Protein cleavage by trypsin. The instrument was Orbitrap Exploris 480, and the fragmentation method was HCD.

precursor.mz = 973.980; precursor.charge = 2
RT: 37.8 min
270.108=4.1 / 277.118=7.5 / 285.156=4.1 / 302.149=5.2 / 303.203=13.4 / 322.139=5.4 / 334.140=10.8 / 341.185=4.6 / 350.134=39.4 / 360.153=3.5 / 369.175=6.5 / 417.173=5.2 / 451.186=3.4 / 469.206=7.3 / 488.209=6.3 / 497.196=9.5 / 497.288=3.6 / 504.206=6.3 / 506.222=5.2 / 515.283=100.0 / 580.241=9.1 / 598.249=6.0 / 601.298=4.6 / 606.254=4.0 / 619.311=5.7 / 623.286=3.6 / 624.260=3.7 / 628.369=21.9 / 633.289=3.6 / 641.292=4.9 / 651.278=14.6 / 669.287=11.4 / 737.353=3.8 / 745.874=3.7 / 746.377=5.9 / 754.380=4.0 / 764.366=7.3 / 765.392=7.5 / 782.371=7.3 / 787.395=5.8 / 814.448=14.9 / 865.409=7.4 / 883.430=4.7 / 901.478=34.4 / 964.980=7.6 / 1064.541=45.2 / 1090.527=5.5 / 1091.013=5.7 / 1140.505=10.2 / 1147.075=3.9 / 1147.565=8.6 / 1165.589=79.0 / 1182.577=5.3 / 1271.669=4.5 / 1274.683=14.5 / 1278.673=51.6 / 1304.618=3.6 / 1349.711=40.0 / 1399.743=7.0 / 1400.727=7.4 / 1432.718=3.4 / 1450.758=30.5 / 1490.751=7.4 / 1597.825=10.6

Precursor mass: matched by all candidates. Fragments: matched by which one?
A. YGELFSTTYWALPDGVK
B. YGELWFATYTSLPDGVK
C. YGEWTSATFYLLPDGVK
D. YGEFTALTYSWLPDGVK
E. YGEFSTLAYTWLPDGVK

D (YGEFTALTYSWLPDGVK).

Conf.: 99%
Matched peaks: 270.108 int PDG, 277.118 int EF, 303.203 y3, 322.139 a3, 334.140 int GEF, 350.134 b3, 369.175 int PDGV, 515.283 y5, 580.241 b5-H2O, 598.249 b5, 628.369 y6, 641.292 a6, 651.278 b6-H2O, 669.287 b6, 754.380 a7, 764.366 b7-H2O, 782.371 b7, 814.448 y7, 865.409 b8-H2O, 901.478 y8, 964.980 precursor-H2O++, 1064.541 y9, 1165.589 y10, 1278.673 y11, 1349.711 y12, 1450.758 y13, 1597.825 y14